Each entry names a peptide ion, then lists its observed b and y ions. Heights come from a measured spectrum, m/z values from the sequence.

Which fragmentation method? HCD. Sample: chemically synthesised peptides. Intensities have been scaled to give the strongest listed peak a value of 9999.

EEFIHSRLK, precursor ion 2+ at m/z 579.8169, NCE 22
m/z 450.774, intensità 9999 [y7++]
m/z 640.389, intensità 8056 [y5]
m/z 503.330, intensità 4995 [y4]
m/z 515.296, intensità 4545 [y8++]
m/z 406.161, intensità 4526 [b3]
m/z 506.764, intensità 3393 [b8++]
m/z 753.473, intensità 2286 [y6]
m/z 259.092, intensità 2191 [b2]
m/z 656.304, intensità 2175 [b5]
m/z 900.541, intensità 2099 [y7]
m/z 147.113, intensità 1027 [y1]
m/z 450.222, intensità 741 [b7++]
m/z 1012.521, intensità 721 [b8]
m/z 519.245, intensità 655 [b4]
m/z 260.197, intensità 489 [y2]

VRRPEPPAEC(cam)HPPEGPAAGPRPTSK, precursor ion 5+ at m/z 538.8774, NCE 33
m/z 454.577, intensità 9999 [y14+++]
m/z 665.328, intensità 8095 [b11++]
m/z 681.362, intensità 4660 [y14++]
m/z 632.836, intensità 4655 [y13++]
m/z 596.798, intensità 3911 [b10++]
m/z 319.690, intensità 3698 [b5++]
m/z 516.783, intensità 3442 [b9++]
m/z 570.611, intensità 2279 [b15+++]
m/z 422.226, intensità 1649 [y13+++]
m/z 626.641, intensità 1321 [b17+++]
m/z 519.788, intensità 1221 [y11++]
m/z 443.888, intensità 1134 [b11+++]
m/z 685.002, intensità 1005 [y20+++]
m/z 147.113, intensità 997 [y1]
m/z 742.421, intensità 897 [y7]
m/z 638.373, intensità 700 [b5]
m/z 584.309, intensità 622 [y12++]
m/z 553.607, intensità 520 [y16+++]
m/z 1038.569, intensità 431 [y11]
m/z 452.262, intensità 430 [b8++]
m/z 551.604, intensità 418 [b14+++]
m/z 652.651, intensità 403 [y19+++]
m/z 813.458, intensità 375 [y8]
m/z 234.145, intensità 322 [y2]
m/z 491.277, intensità 306 [y10++]
m/z 476.238, intensità 297 [b12+++]
m/z 432.245, intensità 292 [y4]
m/z 371.714, intensità 283 [y7++]
m/z 412.278, intensità 283 [b3]
m/z 669.327, intensità 272 [b19+++]
m/z 602.962, intensità 256 [b16+++]
m/z 206.643, intensità 240 [b3++]
m/z 343.203, intensità 171 [y6++]
m/z 1167.612, intensità 168 [y12]
m/z 407.233, intensità 161 [y8++]
m/z 978.473, intensità 159 [y19++]
m/z 500.264, intensità 155 [y15+++]
m/z 981.548, intensità 128 [y10]
m/z 855.412, intensità 115 [b15++]
m/z 884.495, intensità 115 [y9]
m/z 368.217, intensità 89 [b6++]

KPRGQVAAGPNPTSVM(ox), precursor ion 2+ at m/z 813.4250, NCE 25
m/z 730.902, intensità 9999 [b15++]
m/z 1076.596, intensità 8915 [b11]
m/z 550.254, intensità 7260 [y5]
m/z 808.479, intensità 5180 [b8]
m/z 681.368, intensità 4763 [b14++]
m/z 637.852, intensità 3386 [b13++]
m/z 166.053, intensità 3278 [y1]
m/z 737.442, intensità 3037 [b7]
m/z 818.371, intensità 2759 [y8]
m/z 865.500, intensità 2401 [b9]
m/z 265.122, intensità 2261 [y2]
m/z 352.154, intensità 2008 [y3]
m/z 889.408, intensità 1645 [y9]
m/z 1274.696, intensità 1573 [b13]
m/z 761.350, intensità 1560 [y7]
m/z 226.155, intensità 1527 [b2]
m/z 666.405, intensità 1440 [b6]
m/z 1361.728, intensità 1305 [b14]
m/z 538.802, intensità 1266 [b11++]
m/z 960.445, intensità 1179 [y10]
m/z 567.336, intensità 878 [b5]
m/z 587.328, intensità 826 [b12++]
m/z 382.256, intensità 680 [b3]

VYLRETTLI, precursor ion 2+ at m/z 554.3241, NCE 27
m/z 863.462, intensità 9999 [b7]
m/z 976.546, intensità 9198 [b8]
m/z 132.102, intensità 4633 [y1]
m/z 245.186, intensità 2741 [y2]
m/z 263.139, intensità 1483 [b2]
m/z 1008.572, intensità 1362 [y8]
m/z 762.414, intensità 1208 [b6]
m/z 732.425, intensità 904 [y6]
m/z 432.235, intensità 480 [b7++]
m/z 532.324, intensità 366 [b4]
m/z 661.367, intensità 326 [b5]
m/z 488.777, intensità 194 [b8++]
m/z 381.711, intensità 183 [b6++]
m/z 346.234, intensità 141 [y3]
m/z 376.223, intensità 75 [b3]
m/z 504.790, intensità 73 [y8++]

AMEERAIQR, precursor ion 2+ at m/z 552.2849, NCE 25
m/z 386.725, intensità 9999 [y6++]
m/z 175.119, intensità 4372 [y1]
m/z 322.204, intensità 3977 [y5++]
m/z 929.451, intensità 3540 [b8]
m/z 801.392, intensità 1308 [b7]
m/z 203.085, intensità 1045 [b2]
m/z 303.178, intensità 737 [y2]
m/z 487.299, intensità 667 [y4]
m/z 465.229, intensità 462 [b8++]
m/z 617.271, intensità 451 [b5]
m/z 332.127, intensità 398 [b3]
m/z 461.170, intensità 358 [b4]

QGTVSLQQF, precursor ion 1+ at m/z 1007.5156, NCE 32
m/z 287.135, intensità 9999 [b3]
m/z 294.145, intensità 9843 [y2]
m/z 166.086, intensità 8788 [y1]
m/z 473.235, intensità 5981 [b5]
m/z 422.203, intensità 5703 [y3]
m/z 186.087, intensità 3845 [b2]

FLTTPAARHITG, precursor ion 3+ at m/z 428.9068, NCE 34
m/z 822.458, intensità 9999 [y8]
m/z 411.733, intensità 8930 [y8++]
m/z 725.405, intensità 3025 [y7]
m/z 177.087, intensità 2470 [y2]
m/z 654.368, intensità 1778 [y6]
m/z 261.160, intensità 1327 [b2]
m/z 462.257, intensità 752 [y9++]
m/z 923.506, intensità 617 [y9]
m/z 583.331, intensità 462 [y5]
m/z 427.230, intensità 330 [y4]

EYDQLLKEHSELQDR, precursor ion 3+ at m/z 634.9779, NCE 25
m/z 805.910, intensità 9999 [y13++]
m/z 627.826, intensità 7255 [y10++]
m/z 747.363, intensità 4343 [y6]
m/z 684.367, intensità 4023 [y11++]
m/z 571.283, intensità 3681 [y9++]
m/z 748.397, intensità 3203 [y12++]
m/z 864.907, intensità 1963 [b14++]
m/z 175.119, intensità 1813 [y1]
m/z 660.331, intensità 1794 [y5]
m/z 578.785, intensità 1715 [b9++]
m/z 442.715, intensità 1658 [y7++]
m/z 531.289, intensità 1196 [y4]
m/z 293.113, intensità 1048 [b2]
m/z 622.301, intensità 985 [b10++]
m/z 507.236, intensità 877 [y8++]
m/z 649.283, intensità 768 [b5]
m/z 887.442, intensità 725 [y14++]
m/z 686.823, intensità 714 [b11++]
m/z 418.204, intensità 649 [y3]
m/z 884.422, intensità 627 [y7]
m/z 762.367, intensità 558 [b6]
m/z 536.199, intensità 536 [b4]
m/z 1013.465, intensità 243 [y8]
m/z 743.365, intensità 239 [b12++]
m/z 1019.504, intensità 238 [b8]
m/z 408.140, intensità 211 [b3]

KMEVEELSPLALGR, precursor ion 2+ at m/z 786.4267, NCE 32
m/z 1084.600, intensità 9999 [y10]
m/z 713.430, intensità 8061 [y7]
m/z 1312.711, intensità 6996 [y12]
m/z 955.557, intensità 6806 [y9]
m/z 826.515, intensità 5917 [y8]
m/z 626.398, intensità 5693 [y6]
m/z 1183.668, intensità 5312 [y11]
m/z 1443.751, intensità 4931 [y13]
m/z 389.185, intensità 2676 [b3]
m/z 175.119, intensità 2081 [y1]
m/z 488.254, intensità 1975 [b4]
m/z 859.423, intensità 1592 [b7]
m/z 746.339, intensità 1554 [b6]
m/z 232.140, intensità 1485 [y2]
m/z 946.455, intensità 1461 [b8]
m/z 260.143, intensità 1363 [b2]
m/z 617.296, intensità 1124 [b5]
m/z 416.262, intensità 1017 [y4]
m/z 345.224, intensità 1016 [y3]
m/z 1227.629, intensità 501 [b11]
m/z 529.346, intensità 358 [y5]

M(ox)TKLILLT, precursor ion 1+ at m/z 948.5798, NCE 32
m/z 490.269, intensità 9999 [b4]
m/z 603.353, intensità 8759 [b5]
m/z 716.438, intensità 6991 [b6]
m/z 829.522, intensità 4355 [b7]
m/z 377.185, intensità 3440 [b3]
m/z 249.090, intensità 1836 [b2]
m/z 801.544, intensità 1022 [y7]
m/z 700.497, intensità 911 [y6]

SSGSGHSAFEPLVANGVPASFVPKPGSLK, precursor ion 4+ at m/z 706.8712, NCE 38
m/z 726.451, intensità 9999 [y7]
m/z 501.303, intensità 8529 [y5]
m/z 947.385, intensità 7831 [b10]
m/z 1227.710, intensità 7489 [y12]
m/z 614.358, intensità 6894 [y12++]
m/z 522.723, intensità 5449 [b11++]
m/z 147.113, intensità 3354 [y1]
m/z 818.343, intensità 3005 [b9]
m/z 1157.522, intensità 2614 [b12]
m/z 671.274, intensità 2602 [b8]
m/z 1059.620, intensità 2076 [y10]
m/z 825.519, intensità 2031 [y8]
m/z 513.205, intensità 1351 [b6]
m/z 972.588, intensità 1241 [y9]
m/z 1130.657, intensità 1156 [y11]
m/z 600.237, intensità 1122 [b7]
m/z 579.265, intensità 1110 [b12++]
m/z 474.196, intensità 983 [b10++]
m/z 530.313, intensità 934 [y10++]
m/z 175.071, intensità 912 [b2]
m/z 260.197, intensità 458 [y2]